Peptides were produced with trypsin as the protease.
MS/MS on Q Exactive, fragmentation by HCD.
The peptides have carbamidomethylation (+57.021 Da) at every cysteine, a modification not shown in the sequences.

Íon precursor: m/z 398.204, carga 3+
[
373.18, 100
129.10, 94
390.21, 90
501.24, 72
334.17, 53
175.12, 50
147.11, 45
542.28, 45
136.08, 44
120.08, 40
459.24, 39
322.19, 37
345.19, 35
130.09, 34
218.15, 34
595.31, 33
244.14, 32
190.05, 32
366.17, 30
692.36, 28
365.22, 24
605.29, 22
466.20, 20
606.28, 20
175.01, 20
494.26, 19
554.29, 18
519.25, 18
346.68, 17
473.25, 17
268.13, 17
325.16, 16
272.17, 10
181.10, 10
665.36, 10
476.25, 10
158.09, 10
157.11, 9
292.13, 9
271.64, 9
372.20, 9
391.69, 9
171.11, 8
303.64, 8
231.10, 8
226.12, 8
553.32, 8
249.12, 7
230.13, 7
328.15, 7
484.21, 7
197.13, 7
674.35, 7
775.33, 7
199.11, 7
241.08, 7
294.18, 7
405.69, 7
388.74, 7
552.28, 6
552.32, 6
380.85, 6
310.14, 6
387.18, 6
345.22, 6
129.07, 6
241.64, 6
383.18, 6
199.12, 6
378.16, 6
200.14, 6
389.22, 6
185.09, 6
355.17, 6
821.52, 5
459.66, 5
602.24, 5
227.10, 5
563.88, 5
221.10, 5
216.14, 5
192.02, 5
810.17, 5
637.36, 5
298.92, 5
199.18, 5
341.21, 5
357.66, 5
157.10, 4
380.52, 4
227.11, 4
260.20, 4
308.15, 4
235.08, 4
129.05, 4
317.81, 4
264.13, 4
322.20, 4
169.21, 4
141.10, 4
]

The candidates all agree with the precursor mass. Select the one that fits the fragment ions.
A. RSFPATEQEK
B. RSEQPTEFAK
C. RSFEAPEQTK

Choose B, RSEQPTEFAK. Matched b and y ions per candidate: 2 for A, 10 for B and 2 for C.

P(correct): 0.99
Ion assignments: 120.08: imm F | 129.10: y1-H2O | 130.09: y1-NH3 | 147.11: y1 | 200.14: y2-H2O | 216.14: a2 | 218.15: y2 | 227.11: b2-NH3 | 244.14: b2 | 310.14: internal-PTE-H2O | 328.15: internal-PTE | 345.19: a3 | 346.68: y6^2+ | 355.17: b3-H2O | 365.22: y3 | 373.18: b3 | 378.16: internal-TEF | 405.69: b7-H2O^2+ | 473.25: a4 | 476.25: y4-H2O | 484.21: b4-NH3 | 494.26: y4 | 501.24: b4 | 595.31: y5 | 674.35: y6-H2O | 692.36: y6